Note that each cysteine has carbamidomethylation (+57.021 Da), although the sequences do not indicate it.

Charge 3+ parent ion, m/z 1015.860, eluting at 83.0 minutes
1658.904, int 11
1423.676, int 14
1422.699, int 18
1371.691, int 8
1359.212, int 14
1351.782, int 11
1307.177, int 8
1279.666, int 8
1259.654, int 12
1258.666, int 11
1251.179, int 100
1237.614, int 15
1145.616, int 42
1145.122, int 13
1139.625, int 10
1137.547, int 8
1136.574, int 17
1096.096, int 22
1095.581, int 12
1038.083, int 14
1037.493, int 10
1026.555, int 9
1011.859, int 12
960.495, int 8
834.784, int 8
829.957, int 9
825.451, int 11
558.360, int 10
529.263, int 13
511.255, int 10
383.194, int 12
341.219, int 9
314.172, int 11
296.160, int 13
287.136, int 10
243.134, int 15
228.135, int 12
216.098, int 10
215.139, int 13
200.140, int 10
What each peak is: 558.360 (y5), 1145.616 (y10), 1658.904 (y16), 829.957 (y16++), 1038.083 (y20++), 1095.581 (y21++), 1145.122 (y22++), 243.134 (b2), 314.172 (b3), 529.263 (b5), 1137.547 (b22++), 200.140 (y2-H2O), 296.160 (b3-H2O), 383.194 (b4-H2O), 511.255 (b5-H2O), 215.139 (a2), 216.098 (int. GAS), 287.136 (int. ASQ), 341.219 (int. IIN)
Rank 1: ELASQP(+15.99)DVDGFLVGGASLKPEFVDIINAK, tentative
Precursor neutral mass: 3044.558 Da

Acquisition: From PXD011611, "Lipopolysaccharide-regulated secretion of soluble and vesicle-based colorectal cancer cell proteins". Sample from Homo sapiens. Experimental condition: health: colorectal cancer. enzyme=trypsin. Note that the data were acquired on Q Exactive with HCD fragmentation.